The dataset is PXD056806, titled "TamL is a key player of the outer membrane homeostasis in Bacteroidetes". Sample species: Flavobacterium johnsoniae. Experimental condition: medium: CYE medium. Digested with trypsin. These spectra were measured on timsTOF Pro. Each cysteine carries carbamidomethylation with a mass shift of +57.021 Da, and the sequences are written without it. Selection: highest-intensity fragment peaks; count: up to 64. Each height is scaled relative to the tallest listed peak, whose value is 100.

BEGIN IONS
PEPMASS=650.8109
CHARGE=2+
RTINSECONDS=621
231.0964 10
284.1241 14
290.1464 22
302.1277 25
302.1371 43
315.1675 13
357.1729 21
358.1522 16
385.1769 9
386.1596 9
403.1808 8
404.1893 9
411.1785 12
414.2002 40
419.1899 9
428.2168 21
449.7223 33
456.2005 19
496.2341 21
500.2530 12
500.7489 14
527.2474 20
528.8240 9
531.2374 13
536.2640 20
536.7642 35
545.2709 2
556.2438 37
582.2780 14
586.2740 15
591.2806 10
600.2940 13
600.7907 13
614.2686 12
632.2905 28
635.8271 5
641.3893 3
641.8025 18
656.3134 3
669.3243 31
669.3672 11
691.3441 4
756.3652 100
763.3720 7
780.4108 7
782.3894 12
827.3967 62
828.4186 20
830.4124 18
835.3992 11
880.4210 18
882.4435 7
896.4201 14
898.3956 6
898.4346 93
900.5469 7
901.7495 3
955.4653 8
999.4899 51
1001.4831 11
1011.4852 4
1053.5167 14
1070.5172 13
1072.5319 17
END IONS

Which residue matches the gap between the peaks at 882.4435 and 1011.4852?
A residue mass of 129.0426, that of glutamate (E), matches the observed gap of 129.0417.

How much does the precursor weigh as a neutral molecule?
Using (m/z − 1.00728) × 2, the mass is 1299.607 Da.

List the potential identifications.
TEATAASIHEDR
Est. probability: 99%

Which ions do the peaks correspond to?
mz,ion
231.0964,b2
284.1241,b3-18
290.1464,y2
302.1371,b3
315.1675,internal ATAA
385.1769,b4-18
403.1808,b4
414.2002,y7^2
419.1899,y3
449.7223,y8^2
456.2005,b5-18
500.2530,y9^2
527.2474,b6-18
556.2438,y4
591.2806,y11-18^2
600.2940,y11^2
600.7907,y11^2 13C
614.2686,b7-18
632.2905,b7
641.8025,precursor-18^2
669.3243,y5
756.3652,y6
827.3967,y7
880.4210,y8-18
882.4435,b9
898.4346,y8
999.4899,y9
1011.4852,b10
1053.5167,y10-17
1070.5172,y10

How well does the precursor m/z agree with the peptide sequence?
The error is +1.3 ppm, given a calculated m/z of 650.8100.